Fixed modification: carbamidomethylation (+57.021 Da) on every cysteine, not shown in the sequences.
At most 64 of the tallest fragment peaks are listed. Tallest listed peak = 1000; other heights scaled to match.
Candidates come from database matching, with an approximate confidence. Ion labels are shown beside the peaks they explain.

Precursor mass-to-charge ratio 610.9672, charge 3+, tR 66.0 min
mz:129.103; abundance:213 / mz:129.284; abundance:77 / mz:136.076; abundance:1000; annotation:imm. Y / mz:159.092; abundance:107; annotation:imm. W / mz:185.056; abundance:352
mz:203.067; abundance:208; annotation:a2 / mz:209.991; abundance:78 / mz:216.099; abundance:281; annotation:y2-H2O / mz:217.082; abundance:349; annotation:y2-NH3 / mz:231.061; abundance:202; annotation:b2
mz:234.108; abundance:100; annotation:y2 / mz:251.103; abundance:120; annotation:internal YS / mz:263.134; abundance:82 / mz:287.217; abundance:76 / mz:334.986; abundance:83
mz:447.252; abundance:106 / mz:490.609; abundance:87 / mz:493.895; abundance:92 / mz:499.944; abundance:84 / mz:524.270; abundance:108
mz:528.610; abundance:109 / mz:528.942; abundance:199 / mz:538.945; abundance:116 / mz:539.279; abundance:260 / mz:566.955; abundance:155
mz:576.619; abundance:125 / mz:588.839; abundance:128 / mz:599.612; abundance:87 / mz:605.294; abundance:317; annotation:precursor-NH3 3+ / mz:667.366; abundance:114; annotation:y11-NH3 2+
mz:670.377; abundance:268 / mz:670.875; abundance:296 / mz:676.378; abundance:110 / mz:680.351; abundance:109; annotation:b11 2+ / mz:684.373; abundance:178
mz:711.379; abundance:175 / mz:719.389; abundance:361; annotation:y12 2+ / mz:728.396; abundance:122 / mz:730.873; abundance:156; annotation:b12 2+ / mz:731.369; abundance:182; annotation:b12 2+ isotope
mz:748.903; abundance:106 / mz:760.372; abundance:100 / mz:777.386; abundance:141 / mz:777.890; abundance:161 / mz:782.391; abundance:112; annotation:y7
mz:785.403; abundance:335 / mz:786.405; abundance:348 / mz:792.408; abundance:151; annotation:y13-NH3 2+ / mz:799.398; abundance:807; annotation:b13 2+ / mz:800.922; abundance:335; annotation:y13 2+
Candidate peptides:
1. DDYSLRLWGPRTHQS, 90%
Mods: none | Molecular formula: C80H119N25O25 | Calculated monoisotopic mass: 1829.8809 Da | Precursor error: -0.6 ppm | Explained intensity: 50% | Cleavages seen: 6 of 14 | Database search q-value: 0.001 | Protein's organism: Trichoplusia ni

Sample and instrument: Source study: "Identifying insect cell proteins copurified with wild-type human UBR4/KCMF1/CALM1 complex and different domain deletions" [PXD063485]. organism=Trichoplusia ni. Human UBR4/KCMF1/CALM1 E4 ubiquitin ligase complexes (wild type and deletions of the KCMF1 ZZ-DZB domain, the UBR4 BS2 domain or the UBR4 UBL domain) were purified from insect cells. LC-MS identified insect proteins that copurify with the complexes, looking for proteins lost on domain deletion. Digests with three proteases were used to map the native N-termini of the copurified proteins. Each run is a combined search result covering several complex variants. Experimental condition: strain: High Five cells; material: purified recombinant human UBR4/KCMF1/CALM1 complex with copurified insect proteins; extract: HisTrap affinity and size-exclusion purification. The sample was digested using Asp-N. Peptides were fragmented with HCD and the spectra were recorded on Orbitrap Exploris 480.